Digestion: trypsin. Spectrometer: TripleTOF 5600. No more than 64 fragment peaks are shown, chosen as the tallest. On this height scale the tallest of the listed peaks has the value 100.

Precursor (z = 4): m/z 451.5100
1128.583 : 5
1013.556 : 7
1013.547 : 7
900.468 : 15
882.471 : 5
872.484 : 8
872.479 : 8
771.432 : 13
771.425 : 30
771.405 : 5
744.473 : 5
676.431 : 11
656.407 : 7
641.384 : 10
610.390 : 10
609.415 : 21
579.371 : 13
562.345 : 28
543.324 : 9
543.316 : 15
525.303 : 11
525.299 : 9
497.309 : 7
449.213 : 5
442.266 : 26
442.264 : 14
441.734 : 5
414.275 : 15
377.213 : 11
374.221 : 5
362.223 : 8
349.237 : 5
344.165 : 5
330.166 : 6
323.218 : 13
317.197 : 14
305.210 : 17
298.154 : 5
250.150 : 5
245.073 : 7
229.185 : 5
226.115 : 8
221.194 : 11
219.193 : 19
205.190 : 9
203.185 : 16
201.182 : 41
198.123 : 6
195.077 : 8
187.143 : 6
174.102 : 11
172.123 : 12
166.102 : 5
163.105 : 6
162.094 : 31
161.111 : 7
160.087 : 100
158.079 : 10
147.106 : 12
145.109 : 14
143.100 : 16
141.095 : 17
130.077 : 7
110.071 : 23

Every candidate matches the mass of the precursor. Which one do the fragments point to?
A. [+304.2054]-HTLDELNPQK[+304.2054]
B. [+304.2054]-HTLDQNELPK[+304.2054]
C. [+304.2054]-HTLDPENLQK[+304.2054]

A, i.e. [+304.2054]-HTLDELNPQK[+304.2054].

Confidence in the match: confident
Annotated peaks: 579.371 y2 | 676.431 y3 | 442.266 b1 | 543.316 b2 | 656.407 b3 | 771.432 b4 | 900.468 b5 | 1013.556 b6 | 562.345 y2-NH3 | 525.303 b2-H2O | 377.213 b4-H2O++ | 882.471 b5-H2O | 441.734 b5-H2O++ | 414.275 a1 | 872.479 a5 | 330.166 internal-TLD | 110.071 imm H | 305.210 cleaved tag